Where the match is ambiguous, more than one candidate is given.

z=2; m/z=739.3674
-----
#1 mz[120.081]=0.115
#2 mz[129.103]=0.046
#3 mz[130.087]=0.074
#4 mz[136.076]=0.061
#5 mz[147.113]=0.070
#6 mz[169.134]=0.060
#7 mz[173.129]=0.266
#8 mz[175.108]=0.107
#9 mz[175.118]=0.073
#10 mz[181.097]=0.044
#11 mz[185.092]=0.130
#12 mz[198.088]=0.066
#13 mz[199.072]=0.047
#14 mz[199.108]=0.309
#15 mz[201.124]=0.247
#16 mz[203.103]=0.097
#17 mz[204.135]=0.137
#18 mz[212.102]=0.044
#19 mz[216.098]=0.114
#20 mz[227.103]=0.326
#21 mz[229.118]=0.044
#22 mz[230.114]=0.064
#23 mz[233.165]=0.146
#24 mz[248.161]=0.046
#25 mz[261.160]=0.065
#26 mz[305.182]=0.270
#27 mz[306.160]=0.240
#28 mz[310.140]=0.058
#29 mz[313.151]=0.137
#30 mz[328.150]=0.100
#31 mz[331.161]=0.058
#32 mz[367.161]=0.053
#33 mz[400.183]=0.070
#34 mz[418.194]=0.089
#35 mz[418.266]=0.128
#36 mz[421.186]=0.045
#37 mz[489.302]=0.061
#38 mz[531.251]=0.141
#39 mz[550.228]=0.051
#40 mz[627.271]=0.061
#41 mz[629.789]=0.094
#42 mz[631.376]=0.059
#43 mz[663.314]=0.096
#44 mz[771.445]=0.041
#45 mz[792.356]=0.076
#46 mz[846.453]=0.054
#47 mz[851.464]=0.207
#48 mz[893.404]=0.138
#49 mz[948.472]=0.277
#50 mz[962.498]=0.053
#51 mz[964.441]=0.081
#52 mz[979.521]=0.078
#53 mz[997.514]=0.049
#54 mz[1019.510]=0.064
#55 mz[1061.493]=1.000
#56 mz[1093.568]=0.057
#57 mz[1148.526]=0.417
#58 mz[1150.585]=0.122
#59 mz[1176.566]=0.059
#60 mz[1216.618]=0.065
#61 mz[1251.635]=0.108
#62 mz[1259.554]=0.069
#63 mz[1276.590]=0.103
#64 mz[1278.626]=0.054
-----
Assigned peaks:
| m/z | ion |
|---|---|
| 147.11 | y1+ |
| 204.14 | y2+ |
| 305.18 | y3+ |
| 418.27 | y4+ |
| 631.38 | y6+ |
| 851.46 | y8+ |
| 979.52 | y9+ |
| 1093.57 | y10+ |
| 1150.59 | y11+ |
| 1251.64 | y12+ |
| 227.10 | b2+ |
| 328.15 | b3+ |
| 627.27 | b6+ |
| 129.10 | y1-H2O+ |
| 130.09 | y1-NH3+ |
| 962.50 | y9-NH3+ |
| 310.14 | b3-H2O+ |
| 367.16 | b4-H2O+ |
| 199.11 | a2+ |
| 212.10 | int(ATG-H2O) |
| 230.11 | int(ATG) |
| 136.08 | imm(Y) |
Call: (+26)-EATGNQGYNVITGK
Posterior probability: 85%
Not ruled out: none close
Modified residues: an acetaldehyde adduct on the N-terminus | Precursor mass error: -0.4 ppm | Matched intensity: 32% | Species: Synechocystis sp. | Measured neutral mass: 1476.720 Da

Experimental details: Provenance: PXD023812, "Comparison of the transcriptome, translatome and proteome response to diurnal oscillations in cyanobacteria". The sample under study is from Synechocystis sp. PCC 6803 substr. GT-I. The study asks why oscillating transcription under day-night cycles does not translate into oscillating protein levels in cyanobacteria. Synechocystis sp. PCC 6803 was grown in a turbidostat photobioreactor under an artificial sinusoidal day-night light regime and sampled at five diurnal time points in duplicate. The runs are the shotgun proteomics layer of a transcriptome, translatome and proteome comparison. enzyme=trypsin. Instrument: Q Exactive HF (fragmentation by HCD).